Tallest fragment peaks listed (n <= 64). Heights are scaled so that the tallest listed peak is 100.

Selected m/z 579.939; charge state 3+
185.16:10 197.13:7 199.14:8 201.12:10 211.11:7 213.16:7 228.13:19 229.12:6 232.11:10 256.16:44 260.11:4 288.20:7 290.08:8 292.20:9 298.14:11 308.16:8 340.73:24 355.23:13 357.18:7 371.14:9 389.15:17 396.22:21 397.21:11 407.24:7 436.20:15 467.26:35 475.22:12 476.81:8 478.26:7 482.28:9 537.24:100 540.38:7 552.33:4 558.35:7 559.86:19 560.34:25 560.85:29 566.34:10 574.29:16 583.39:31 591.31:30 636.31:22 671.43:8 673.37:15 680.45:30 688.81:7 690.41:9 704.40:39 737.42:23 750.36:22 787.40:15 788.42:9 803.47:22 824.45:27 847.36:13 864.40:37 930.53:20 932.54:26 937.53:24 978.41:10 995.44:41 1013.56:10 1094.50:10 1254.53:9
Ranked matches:
1. [Carbamyl]-LVVEC[Carbamidomethyl]VMNNVTC[Carbamidomethyl]TR (high, 99%)
Formula: C69H120N22O24S3
Matched intensity: 33%
Source protein: Fatty acid-binding protein 5 (FABP5, Q01469)
Protein positions: 116-129
Protein's organism: Homo sapiens
Interpreted peaks:
185.16 10 unknown
197.13 7 unknown
199.14 8 unknown
201.12 10 unknown
211.11 7 unknown
213.16 7 unknown
228.13 19 unknown
229.12 6 unknown
232.11 10 unknown
256.16 44 b2
260.11 4 unknown
288.20 7 unknown
290.08 8 unknown
292.20 9 unknown
298.14 11 unknown
308.16 8 unknown
340.73 24 unknown
355.23 13 b3
357.18 7 unknown
371.14 9 VEC[Carbamidomethyl]-H2O internal
389.15 17 VEC[Carbamidomethyl] internal
396.22 21 unknown
397.21 11 unknown
407.24 7 unknown
436.20 15 y3
467.26 35 unknown
475.22 12 unknown
476.81 8 unknown
478.26 7 unknown
482.28 9 unknown
537.24 100 y4
540.38 7 unknown
552.33 4 unknown
558.35 7 unknown
559.86 19 unknown
560.34 25 unknown
560.85 29 unknown
566.34 10 unknown
574.29 16 unknown
583.39 31 unknown
591.31 30 unknown
636.31 22 y5
671.43 8 unknown
673.37 15 unknown
680.45 30 unknown
688.81 7 unknown
690.41 9 unknown
704.40 39 unknown
737.42 23 unknown
750.36 22 y6
787.40 15 unknown
788.42 9 unknown
803.47 22 unknown
824.45 27 unknown
847.36 13 y7-NH3
864.40 37 y7
930.53 20 unknown
932.54 26 unknown
937.53 24 unknown
978.41 10 y8-NH3
995.44 41 y8
1013.56 10 unknown
1094.50 10 y9
1254.53 9 y10

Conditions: Organism of origin: Homo sapiens. Sample conditions: strain: BT-474; material: cultured breast cancer cells; extract: full proteome, hydrophilic strong anion exchange fractionation; fraction: 4. Digested with trypsin. The experiment used HCD for fragmentation.